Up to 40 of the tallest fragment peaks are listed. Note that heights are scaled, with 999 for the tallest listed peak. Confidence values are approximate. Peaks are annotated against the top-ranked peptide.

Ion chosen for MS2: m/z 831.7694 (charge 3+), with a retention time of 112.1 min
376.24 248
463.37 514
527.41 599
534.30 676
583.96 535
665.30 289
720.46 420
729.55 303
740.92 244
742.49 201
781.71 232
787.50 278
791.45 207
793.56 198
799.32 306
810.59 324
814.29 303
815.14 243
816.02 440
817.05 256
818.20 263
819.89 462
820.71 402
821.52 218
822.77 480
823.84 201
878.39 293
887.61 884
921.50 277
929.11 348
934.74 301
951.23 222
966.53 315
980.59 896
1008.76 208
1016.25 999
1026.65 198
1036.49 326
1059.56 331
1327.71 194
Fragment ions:
y1 +K[TMT6plex] 376.24
y2 +S 463.37
y3 +A 534.30
y4 +W 720.46
y6 +SN 921.50
y7 +D 1036.49
y9 +YQ 1327.71
b7 2+ 527.41
b8 2+ +L 583.96
b9 2+ +Y 665.30
b10 2+ +Q 729.55
b13 2+ +DSN 887.61
b14 2+ +W 980.59
b15 2+ +A 1016.25
b16 2+ +S 1059.56
y16-H2O 2+ 1026.65
Peptide call: [TMT6plex]-H[Carbamidomethyl]PVTGQFLYQDSNWASK[TMT6plex] - 65%; or other - 35%

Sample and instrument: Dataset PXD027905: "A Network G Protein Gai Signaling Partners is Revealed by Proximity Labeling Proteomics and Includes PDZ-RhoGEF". Sample species: Homo sapiens. Digestion: trypsin. Which instrument and fragmentation? Orbitrap Fusion and CID. Expect fragment mass errors of up to 0.5 m/z.